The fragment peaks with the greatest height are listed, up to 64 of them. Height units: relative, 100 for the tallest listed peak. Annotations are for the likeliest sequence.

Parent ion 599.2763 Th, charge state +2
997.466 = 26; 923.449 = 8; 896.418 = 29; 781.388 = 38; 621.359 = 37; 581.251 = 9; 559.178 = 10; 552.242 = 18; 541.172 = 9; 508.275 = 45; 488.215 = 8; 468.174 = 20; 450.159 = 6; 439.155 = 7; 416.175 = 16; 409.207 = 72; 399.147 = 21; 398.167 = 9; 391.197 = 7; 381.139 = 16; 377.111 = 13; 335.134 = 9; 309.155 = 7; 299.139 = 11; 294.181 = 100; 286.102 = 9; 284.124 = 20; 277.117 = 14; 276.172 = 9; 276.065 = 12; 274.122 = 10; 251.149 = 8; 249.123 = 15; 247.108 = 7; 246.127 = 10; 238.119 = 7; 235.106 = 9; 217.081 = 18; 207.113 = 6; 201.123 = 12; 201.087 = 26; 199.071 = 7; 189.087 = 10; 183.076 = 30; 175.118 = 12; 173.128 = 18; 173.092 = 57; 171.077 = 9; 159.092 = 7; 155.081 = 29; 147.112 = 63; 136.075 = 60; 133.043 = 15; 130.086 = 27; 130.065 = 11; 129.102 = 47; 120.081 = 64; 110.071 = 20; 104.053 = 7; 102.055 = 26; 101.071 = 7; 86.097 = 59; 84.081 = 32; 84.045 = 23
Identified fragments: 294.181 is y2 | 409.207 is y3 | 120.081 is F immonium | 147.112 is y1 | 86.097 is L/I immonium | 173.092 is a2 | 129.102 is y1-18 | 508.275 is y4 | 781.388 is y6 | 621.359 is y5 | 84.081 is K-17 immonium | 183.076 is b2-18 | 896.418 is y7 | 130.086 is y1-17 | 997.466 is y8 | 201.087 is b2 | 102.055 is a1 | 84.045 is E-18 immonium | 399.147 is b4-18 | 284.124 is b3-18 | 217.081 is TD internal | 133.043 is C(cam) immonium | 377.111 is TDC(cam) internal | 276.065 is DC(cam) internal | 274.122 is C(cam)L internal | 189.087 is TD-28 internal | 246.127 is C(cam)L-28 internal | 559.178 is b5-18 | 276.172 is y2-18 | 488.215 is DC(cam)LV internal | 199.071 is TD-18 internal | 391.197 is y6^2+
Matches:
  EATDC(cam)LVDFK | very high, 99%
Formula: C51H80N12O19S | Source protein: BRCA1-A complex subunit RAP80 (UIMC1, Q96RL1) | Position in protein: 687-696 | Protein's organism: Homo sapiens | Observed mass: 1196.538 Da

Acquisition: The sample material stems from Homo sapiens. Conditions of this sample: strain: K562; treatment: none (nuclear proteome); extract: nuclear extract, FASP digest; method: label-free, SAX fractionation; fraction: SAX pH 6. Precursors were fragmented using HCD.